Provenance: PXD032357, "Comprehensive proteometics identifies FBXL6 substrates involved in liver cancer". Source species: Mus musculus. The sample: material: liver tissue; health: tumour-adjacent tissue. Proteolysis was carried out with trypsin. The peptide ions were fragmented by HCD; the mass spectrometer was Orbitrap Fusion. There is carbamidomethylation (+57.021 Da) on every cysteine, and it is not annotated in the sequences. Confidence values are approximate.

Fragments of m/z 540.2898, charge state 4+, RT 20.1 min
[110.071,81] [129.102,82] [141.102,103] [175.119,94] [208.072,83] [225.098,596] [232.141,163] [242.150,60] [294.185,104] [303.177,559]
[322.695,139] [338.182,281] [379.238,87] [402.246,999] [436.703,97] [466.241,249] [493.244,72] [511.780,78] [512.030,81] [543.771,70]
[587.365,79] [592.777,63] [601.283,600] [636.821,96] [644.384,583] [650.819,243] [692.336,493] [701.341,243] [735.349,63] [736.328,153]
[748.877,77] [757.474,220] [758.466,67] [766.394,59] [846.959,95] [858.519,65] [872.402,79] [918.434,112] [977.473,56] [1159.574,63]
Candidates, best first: {"SHLQPGDHLTDVTLK[GG]VAGR": 0.99}
Monoisotopic mass: 2157.1291 Da | Precursor error: +0.5 ppm | Intensity explained: 83% | Peptide ends: one end was not made by the enzyme | Order not shown by the fragments: S1-H2, P5-D7
What each peak is: imm H (110.071), y1 (175.119), b2 (225.098), y2 (232.141), internal-LQ (242.150), y3 (303.177), y5++ (322.695), b3 (338.182), y6++ (379.238), y4 (402.246), b8++ (436.703), b4 (466.241), b9++ (493.244), b10++ (543.771), b11++ (601.283), y5 (644.384), b12++ (650.819), b13-H2O++ (692.336), b13++ (701.341), b7 (735.349), b14-H2O++ (748.877), y6 (757.474), y15++ (846.959), y7 (858.519), b8 (872.402)